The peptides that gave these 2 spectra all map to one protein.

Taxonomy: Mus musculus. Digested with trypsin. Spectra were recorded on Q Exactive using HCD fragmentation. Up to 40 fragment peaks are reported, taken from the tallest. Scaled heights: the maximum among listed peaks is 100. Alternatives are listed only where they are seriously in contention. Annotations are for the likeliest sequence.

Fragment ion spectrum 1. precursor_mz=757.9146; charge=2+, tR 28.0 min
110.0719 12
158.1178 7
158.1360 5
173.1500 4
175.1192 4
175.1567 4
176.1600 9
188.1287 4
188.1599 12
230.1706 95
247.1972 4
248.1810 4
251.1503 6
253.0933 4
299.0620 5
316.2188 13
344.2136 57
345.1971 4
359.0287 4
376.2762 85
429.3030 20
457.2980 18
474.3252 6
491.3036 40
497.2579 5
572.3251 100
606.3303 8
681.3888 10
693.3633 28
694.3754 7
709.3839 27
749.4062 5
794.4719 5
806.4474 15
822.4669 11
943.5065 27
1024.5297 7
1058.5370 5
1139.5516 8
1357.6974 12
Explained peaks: y1 = 376.2762; y2 = 491.3036; y3 = 606.3303; y4 = 693.3633; y5 = 806.4474; y6 = 943.5065; y7 = 1058.5370; b1 = 344.2136; b2 = 457.2980; b3 = 572.3251; b4 = 709.3839; b5 = 822.4669; b7 = 1024.5297; b8 = 1139.5516; a1 = 316.2188; a2 = 429.3030; a4 = 681.3888; a5 = 794.4719; parent-NH3 2+ = 749.4062; int HL = 251.1503; int DH = 253.0933; immonium H = 110.0719; cleaved tag = 230.1706
Putative IDs:
1. [TMT6plex]-NIDHLSDDK[TMT6plex] (confidence 0.99)

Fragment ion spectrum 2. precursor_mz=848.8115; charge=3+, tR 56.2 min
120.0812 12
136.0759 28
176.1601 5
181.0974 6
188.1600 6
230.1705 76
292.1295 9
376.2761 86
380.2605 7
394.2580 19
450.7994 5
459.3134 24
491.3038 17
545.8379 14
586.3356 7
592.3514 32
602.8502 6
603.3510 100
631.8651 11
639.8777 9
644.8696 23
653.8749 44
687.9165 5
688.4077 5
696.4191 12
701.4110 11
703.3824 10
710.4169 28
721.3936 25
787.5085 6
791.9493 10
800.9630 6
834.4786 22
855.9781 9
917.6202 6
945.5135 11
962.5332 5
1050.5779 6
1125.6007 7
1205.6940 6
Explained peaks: y1 = 376.2761; y2 = 491.3038; y3 = 592.3514; y4 = 721.3936; y5 = 834.4786; y6 = 962.5332; y7 = 1125.6007; b3 = 787.5085; b3 2+ = 394.2580; b4 2+ = 450.7994; b5 2+ = 545.8379; b6 = 1205.6940; b6 2+ = 603.3510; b7 2+ = 653.8749; b8 2+ = 710.4169; b9 2+ = 791.9493; b10 2+ = 855.9781; y4-H2O = 703.3824; y6-NH3 = 945.5135; b7-H2O 2+ = 644.8696; b8-H2O 2+ = 701.4110; int YQ = 292.1295; immonium Y = 136.0759; cleaved tag = 230.1705
Putative IDs:
1. [TMT6plex]-AK[TMT6plex]ELW[Trp->Kynurenin]DTLYQLETDK[TMT6plex] (confidence 0.90)

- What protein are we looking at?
  Troponin T, fast skeletal muscle (Tnnt3, Q9QZ47).

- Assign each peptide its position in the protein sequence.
  NIDHLSDDK (201-209), AKELWDTLYQLETDK (214-228).

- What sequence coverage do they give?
  In residues: 24 of 272, or 9%.